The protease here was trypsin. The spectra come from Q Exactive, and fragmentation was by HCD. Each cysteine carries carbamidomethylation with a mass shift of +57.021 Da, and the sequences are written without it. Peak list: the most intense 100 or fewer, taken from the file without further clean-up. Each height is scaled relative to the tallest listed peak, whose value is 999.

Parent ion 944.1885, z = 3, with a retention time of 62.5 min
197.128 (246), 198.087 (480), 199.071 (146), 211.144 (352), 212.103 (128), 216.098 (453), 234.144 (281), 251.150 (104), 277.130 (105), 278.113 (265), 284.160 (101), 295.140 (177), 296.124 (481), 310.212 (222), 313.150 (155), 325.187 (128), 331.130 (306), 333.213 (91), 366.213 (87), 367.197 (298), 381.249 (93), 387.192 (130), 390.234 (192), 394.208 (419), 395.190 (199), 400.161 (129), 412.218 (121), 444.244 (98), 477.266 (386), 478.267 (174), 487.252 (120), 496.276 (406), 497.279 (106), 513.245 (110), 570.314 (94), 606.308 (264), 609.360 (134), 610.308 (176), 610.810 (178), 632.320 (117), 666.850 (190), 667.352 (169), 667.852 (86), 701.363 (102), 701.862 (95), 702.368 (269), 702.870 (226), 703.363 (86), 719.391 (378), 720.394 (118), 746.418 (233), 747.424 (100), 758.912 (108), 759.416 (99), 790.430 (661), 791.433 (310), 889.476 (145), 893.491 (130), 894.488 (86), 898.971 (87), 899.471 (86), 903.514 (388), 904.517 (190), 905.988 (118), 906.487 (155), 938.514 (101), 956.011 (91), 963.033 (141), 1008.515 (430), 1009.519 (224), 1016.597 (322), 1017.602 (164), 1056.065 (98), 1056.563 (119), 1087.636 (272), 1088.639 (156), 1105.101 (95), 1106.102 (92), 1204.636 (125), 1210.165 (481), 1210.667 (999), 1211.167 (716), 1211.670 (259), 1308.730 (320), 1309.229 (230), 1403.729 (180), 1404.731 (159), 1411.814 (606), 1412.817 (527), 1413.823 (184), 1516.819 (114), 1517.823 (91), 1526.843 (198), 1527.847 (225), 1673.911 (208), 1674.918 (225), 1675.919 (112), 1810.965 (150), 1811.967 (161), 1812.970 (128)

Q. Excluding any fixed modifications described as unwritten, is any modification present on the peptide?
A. No, none.

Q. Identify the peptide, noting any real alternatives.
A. QSPVPLVADIHFDPNLALIALESGVSK [almost certain, 99%]

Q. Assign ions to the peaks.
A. 197.128 internal PV | 198.087 b2-H2O | 199.071 b2-NH3 | 211.144 internal PL | 212.103 internal PN | 216.098 b2 | 234.144 y2 | 251.150 internal IH | 284.160 internal SPV | 295.140 b3-H2O | 296.124 b3-NH3 | 310.212 internal VPL | 313.150 b3 | 325.187 internal PNL | 333.213 y3 | 381.249 internal PLVA | 390.234 y4 | 394.208 b4-H2O | 395.190 b4-NH3 | 400.161 internal HFD | 412.218 b4 | 477.266 y5 | 478.267 y5 M+1 | 496.276 internal PLVAD | 497.279 internal PLVAD M+1 | 513.245 internal DIHF | 570.314 b11-H2O++ | 606.308 y6 | 609.360 internal PLVADI | 701.363 b13-H2O++ | 701.862 b13-H2O++ M+1 | 702.368 y7-NH3 | 719.391 y7 | 720.394 y7 M+1 | 790.430 y8 | 791.433 y8 M+1 | 889.476 b9-H2O | 898.971 b17-H2O++ | 899.471 b17-H2O++ M+1 | 903.514 y9 | 904.517 y9 M+1 | 905.988 y17++ | 906.487 y17++ M+1 | 938.514 precursor-NH3+++ | 956.011 b18-NH3++ | 1016.597 y10 | 1017.602 y10 M+1 | 1087.636 y11 | 1088.639 y11 M+1 | 1105.101 y21++ | 1210.165 y23++ | 1210.667 y23++ M+1 | 1211.167 y23++ M+2 | 1211.670 y23++ M+3 | 1411.814 y14 | 1412.817 y14 M+1 | 1413.823 y14 M+2 | 1526.843 y15 | 1527.847 y15 M+1 | 1673.911 y16 | 1674.918 y16 M+1 | 1675.919 y16 M+2 | 1810.965 y17 | 1811.967 y17 M+1 | 1812.970 y17 M+2

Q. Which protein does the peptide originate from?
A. 4-hydroxy-3-methylbut-2-en-1-yl diphosphate synthase (flavodoxin) (ispG, B5Y8J6, Coprothermobacter proteolyticus), residues 74 to 100.